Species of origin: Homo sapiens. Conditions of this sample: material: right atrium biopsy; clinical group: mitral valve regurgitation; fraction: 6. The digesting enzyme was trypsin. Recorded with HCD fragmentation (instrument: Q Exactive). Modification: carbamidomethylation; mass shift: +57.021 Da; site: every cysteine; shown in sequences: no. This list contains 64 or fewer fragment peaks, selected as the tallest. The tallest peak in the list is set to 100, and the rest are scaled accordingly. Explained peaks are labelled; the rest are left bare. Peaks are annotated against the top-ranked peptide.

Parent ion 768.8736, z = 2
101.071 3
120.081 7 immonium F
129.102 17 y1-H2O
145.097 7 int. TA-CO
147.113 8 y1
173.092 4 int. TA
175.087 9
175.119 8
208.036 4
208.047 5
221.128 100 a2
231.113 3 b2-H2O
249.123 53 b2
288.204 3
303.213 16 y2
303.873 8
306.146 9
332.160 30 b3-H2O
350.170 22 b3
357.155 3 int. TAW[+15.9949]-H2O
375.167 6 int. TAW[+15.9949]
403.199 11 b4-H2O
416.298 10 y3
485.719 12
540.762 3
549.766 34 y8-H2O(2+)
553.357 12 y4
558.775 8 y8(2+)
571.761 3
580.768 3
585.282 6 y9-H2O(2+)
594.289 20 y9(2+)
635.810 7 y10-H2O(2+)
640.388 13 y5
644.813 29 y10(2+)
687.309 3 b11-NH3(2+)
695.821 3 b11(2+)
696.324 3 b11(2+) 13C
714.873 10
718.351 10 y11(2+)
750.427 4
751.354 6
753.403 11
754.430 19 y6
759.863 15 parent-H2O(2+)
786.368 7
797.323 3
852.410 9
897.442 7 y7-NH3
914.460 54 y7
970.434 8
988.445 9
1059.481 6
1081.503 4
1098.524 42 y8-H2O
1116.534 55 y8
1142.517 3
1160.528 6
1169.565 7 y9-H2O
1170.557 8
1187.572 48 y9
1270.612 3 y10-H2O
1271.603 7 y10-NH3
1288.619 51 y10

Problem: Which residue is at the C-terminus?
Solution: K = lysine.

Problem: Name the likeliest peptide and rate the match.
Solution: TFTAW[+15.9949]CNSHLRK
Match confidence: 0.90

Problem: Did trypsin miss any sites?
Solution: Uncut after R11; total 1.

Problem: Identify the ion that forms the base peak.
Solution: The ion observed at m/z 221.128 is a2. It represents the first 2 residues (TF), charge 1+, minus CO.

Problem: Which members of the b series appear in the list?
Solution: b2, b3 and b11.

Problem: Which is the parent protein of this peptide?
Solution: Alpha-actinin-1 (ACTN1, P12814), residues 36 to 47 (not unique: other genes encoding it, 3).